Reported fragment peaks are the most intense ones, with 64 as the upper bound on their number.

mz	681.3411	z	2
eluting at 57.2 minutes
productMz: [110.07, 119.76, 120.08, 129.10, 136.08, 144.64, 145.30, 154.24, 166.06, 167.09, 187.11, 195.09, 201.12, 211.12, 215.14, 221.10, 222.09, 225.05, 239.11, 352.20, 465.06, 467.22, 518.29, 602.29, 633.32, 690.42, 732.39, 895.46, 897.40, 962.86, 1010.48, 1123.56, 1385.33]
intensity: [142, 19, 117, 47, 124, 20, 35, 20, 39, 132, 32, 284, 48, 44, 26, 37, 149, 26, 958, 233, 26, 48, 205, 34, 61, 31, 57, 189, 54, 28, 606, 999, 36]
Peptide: THLDYVDTERI
Probability correct: 0.99
Modified residues: none; Elemental formula: C59H92N16O21; Theoretical neutral mass: 1360.6623 Da; Backbone bonds with an ion: 6 of 10; Protein: Exportin-1 (XPO1, O14980); Order not shown by the fragments: T1-H2, T8-I11
Annotation:
110.07,imm. H
136.08,imm. Y
211.12,a2
221.10,b2-H2O
239.11,b2
352.20,b3
467.22,b4
518.29,y4
633.32,y5
732.39,y6
895.46,y7
1010.48,y8
1123.56,y9

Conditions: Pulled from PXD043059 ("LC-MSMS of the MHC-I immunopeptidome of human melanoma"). The material is from Homo sapiens. Sample conditions: extract: MHC class I immunoprecipitated peptides. Measurement was carried out with no protease digestion. Run on orbitrap.